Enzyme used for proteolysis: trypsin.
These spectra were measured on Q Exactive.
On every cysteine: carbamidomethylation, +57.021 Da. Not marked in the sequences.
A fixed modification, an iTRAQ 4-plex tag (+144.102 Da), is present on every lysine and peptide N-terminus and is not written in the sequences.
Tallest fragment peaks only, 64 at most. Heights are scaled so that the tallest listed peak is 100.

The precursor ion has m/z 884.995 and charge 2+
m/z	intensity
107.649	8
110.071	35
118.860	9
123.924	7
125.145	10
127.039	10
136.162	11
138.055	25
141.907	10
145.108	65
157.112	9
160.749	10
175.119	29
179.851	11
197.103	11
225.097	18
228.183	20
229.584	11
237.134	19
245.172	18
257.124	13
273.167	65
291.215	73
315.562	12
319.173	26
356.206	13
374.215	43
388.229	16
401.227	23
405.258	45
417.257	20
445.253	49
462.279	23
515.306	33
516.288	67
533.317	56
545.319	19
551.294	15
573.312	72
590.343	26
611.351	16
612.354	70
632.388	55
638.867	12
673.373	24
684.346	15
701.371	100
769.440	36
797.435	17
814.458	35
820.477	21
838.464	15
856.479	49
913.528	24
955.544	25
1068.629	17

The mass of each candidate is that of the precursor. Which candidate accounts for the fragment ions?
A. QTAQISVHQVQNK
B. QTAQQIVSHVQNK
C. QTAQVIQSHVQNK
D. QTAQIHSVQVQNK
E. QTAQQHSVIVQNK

Answer: B (QTAQQIVSHVQNK). Matched fragment ions of the b and y series: 8 for A, 15 for B, 11 for C, 8 for D and 10 for E.

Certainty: confident
Fragment ions:
- 291.22: y1
- 405.26: y2
- 533.32: y3
- 632.39: y4
- 769.44: y5
- 856.48: y6
- 955.54: y7
- 1068.63: y8
- 273.17: b1
- 374.22: b2
- 445.25: b3
- 573.31: b4
- 701.37: b5
- 814.46: b6
- 913.53: b7
- 388.23: y2-NH3
- 515.31: y3-H2O
- 516.29: y3-NH3
- 838.46: y6-H2O
- 356.21: b2-H2O
- 684.35: b5-NH3
- 797.44: b6-NH3
- 245.17: a1
- 417.26: a3
- 545.32: a4
- 673.37: a5
- 197.10: internal-SH-CO
- 225.10: internal-SH
- 237.13: internal-HV
- 257.12: internal-QQ
- 110.07: Imm-H
- 145.11: intact tag